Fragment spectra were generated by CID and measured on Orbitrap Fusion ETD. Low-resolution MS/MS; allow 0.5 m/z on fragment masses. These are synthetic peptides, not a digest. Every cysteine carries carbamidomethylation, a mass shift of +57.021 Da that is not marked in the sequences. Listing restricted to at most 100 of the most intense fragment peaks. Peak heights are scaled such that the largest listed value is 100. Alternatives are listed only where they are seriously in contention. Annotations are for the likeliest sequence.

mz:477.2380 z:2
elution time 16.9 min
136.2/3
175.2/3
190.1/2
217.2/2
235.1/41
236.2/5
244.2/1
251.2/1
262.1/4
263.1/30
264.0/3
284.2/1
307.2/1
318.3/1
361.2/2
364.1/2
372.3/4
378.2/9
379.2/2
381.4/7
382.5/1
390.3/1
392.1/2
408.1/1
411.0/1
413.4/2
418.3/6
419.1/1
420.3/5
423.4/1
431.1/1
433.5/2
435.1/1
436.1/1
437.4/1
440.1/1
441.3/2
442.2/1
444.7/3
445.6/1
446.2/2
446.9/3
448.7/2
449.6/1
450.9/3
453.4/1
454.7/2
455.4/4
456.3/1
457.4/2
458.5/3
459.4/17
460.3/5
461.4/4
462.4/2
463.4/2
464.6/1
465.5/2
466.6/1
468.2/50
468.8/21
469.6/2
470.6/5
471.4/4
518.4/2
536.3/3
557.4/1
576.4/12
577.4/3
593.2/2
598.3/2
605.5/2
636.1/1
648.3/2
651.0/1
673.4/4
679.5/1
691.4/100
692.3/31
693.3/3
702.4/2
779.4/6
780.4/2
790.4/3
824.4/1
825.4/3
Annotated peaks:
ion	m/z
y1	175.2
a2	235.1
y2	262.1
b2	263.1
b3	378.2
b3 M+1	379.2
y4	418.3
y4 M+1	419.1
precursor-H2O++	468.2
b5	536.3
y6	576.4
y6 M+1	577.4
y7-H2O	673.4
y7	691.4
b8	779.4
b8 M+1	780.4
y8	790.4
Match: YVDTGGVSR
Posterior probability: 0.99
Other candidates: none in contention
Chemical formula: C40H64N12O15
Mass error: +0.0 ppm
Explained intensity: 57%
Bonds covered: 6 of 8
Specificity: one end was not made by the enzyme